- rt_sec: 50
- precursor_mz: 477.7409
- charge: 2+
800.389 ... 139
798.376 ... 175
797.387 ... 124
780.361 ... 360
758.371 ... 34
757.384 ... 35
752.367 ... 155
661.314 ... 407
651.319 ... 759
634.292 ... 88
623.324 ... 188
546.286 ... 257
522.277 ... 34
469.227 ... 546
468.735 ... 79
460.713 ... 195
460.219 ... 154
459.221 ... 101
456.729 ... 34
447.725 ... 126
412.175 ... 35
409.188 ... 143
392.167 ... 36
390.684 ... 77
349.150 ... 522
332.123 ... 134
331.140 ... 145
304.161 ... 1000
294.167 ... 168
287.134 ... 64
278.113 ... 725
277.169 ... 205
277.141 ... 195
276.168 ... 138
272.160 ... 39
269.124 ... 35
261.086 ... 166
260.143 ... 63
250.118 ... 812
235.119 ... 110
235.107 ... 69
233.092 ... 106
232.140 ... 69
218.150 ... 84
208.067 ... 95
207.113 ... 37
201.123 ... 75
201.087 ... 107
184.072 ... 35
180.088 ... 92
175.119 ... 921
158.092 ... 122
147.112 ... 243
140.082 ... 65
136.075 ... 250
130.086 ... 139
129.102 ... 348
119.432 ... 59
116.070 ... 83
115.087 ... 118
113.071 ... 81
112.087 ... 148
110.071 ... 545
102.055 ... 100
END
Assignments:
m/z 175.119: y1 +R
m/z 304.161: y2 +E
m/z 546.286: y4 +LE
m/z 661.314: y5 +D
m/z 294.167: b2 +HR
m/z 522.277: b4 +DL
m/z 651.319: b5 +E
m/z 780.361: b6 +E
m/z 390.684: b6^2
m/z 158.092: y1-NH3
m/z 287.134: y2-NH3
m/z 800.389: y6-NH3
m/z 277.141: b2-NH3
m/z 392.167: b3-NH3
m/z 634.292: b5-NH3
m/z 623.324: a5
m/z 752.367: a6
m/z 468.735: p-H2O^2
m/z 469.227: p-NH3^2
m/z 102.055: immonium E
m/z 110.071: immonium H
m/z 112.087: immonium R-NH3
Call: HRDLEER
Assignment confidence: 0.98
Other contenders: none
Modified residues: none
Formula: C38H63N15O14
Theoretical neutral mass: 953.4679 Da
Mass error: -0.7 ppm
Share of listed intensity explained: 50%
Backbone bonds with an ion: 5 of 6
From protein: SR-related and CTD-associated factor 4 (SCAF4, O95104)
Residues: 1043-1049
Organism: Homo sapiens
Observed mass: 953.467 Da
Residues the ladder does not order: H1-R2

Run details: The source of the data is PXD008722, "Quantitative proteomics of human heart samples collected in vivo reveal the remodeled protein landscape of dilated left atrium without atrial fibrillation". This one is from Homo sapiens. Conditions of this sample: material: right atrium biopsy; clinical group: mitral valve regurgitation; fraction: 2. Protein cleavage by trypsin. For these measurements the instrument was Q Exactive and fragmentation was done by HCD.